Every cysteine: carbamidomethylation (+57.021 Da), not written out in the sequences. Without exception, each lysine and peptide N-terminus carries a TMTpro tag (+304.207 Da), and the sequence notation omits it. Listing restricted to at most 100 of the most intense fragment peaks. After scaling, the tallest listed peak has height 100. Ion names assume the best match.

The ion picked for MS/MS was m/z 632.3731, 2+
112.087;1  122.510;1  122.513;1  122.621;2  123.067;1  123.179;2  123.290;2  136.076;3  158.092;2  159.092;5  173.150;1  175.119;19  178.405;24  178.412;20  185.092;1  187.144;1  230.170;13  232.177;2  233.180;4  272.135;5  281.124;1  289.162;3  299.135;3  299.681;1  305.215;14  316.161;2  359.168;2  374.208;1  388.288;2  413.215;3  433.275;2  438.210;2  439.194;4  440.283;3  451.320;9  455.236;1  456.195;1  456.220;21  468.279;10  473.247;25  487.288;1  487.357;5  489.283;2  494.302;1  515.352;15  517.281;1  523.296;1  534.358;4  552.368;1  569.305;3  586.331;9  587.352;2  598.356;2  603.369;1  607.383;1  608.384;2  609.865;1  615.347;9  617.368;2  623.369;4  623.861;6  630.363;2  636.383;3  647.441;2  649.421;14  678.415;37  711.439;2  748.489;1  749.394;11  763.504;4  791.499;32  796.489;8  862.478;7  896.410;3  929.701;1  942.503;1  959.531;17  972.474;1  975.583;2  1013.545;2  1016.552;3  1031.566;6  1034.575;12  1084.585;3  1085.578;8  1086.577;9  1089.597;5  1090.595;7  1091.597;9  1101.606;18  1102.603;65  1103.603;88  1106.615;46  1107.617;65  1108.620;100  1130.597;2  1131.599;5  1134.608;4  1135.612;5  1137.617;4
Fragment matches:
112.087	immonium R-NH3
136.076	immonium Y
158.092	y1-NH3
175.119	y1
272.135	y2-NH3
281.124	int PSN-H2O
289.162	y2
299.135	int PSN
305.215	intact tag
359.168	y3-NH3
374.208	int YIP
455.236	y4-H2O
456.220	y4-NH3
473.247	y4
487.288	int LYIP
487.357	a2
515.352	b2
569.305	y5-NH3
586.331	y5
623.369	prec-H2O++
623.861	prec-NH3++
678.415	b3
749.394	y6
763.504	a4
791.499	b4
862.478	y7
975.583	b6
Call: PLYIPSNR
Chance of being right: 99%
Other possibilities: none
Modified residues: only the fixed ones | Precursor mass error: +0.7 ppm | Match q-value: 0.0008 | Protein match: Glucosidase 2 subunit beta (PRKCSH, P14314) | Residues whose order the peaks leave open: P5-S6

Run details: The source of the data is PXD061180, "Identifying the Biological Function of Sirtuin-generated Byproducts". Sample source (organism): Homo sapiens. The sample: strain: HCT116; material: cell lysate; extract: soluble fraction after 48-58 °C heat gradient; multiplexed treatments: water control, O-acetyl-ADP-ribose, ADP-ribose, nicotinamide, NAD, AMP (1 mM each). Digestion enzyme: trypsin. Recorded with HCD fragmentation (instrument: Orbitrap Fusion Lumos).